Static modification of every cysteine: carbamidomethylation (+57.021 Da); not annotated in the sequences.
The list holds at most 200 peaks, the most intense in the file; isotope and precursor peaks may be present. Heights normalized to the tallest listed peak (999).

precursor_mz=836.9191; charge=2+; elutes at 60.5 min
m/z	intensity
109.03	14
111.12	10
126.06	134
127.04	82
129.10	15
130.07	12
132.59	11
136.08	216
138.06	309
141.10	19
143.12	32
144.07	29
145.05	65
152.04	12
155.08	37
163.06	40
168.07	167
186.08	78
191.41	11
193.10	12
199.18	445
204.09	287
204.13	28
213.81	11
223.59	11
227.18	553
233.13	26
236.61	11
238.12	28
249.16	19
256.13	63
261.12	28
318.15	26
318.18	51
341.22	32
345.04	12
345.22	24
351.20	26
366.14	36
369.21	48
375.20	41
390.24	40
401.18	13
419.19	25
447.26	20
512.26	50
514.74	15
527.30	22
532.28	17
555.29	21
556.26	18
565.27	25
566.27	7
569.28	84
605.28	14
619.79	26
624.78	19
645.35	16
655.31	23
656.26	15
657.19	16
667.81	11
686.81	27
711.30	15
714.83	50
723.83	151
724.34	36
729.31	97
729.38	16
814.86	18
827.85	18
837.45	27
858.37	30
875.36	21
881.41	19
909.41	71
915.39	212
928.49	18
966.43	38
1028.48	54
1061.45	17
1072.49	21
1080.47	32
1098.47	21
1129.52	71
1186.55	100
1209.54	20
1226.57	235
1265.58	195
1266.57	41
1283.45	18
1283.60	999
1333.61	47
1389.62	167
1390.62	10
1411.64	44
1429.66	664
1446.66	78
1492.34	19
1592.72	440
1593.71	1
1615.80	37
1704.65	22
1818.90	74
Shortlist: unidentified

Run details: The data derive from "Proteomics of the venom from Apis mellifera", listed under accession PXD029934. Sample from Apis mellifera. Proteo-transcriptomic and comparative genomic study of the origin of bee venom genes across hymenopteran genomes. This dataset holds a single shotgun proteomics run of crude honeybee venom used to validate transcriptome-predicted venom proteins. The sample: material: crude venom. Proteins were cut into peptides with trypsin. Data were collected on Q Exactive HF-X.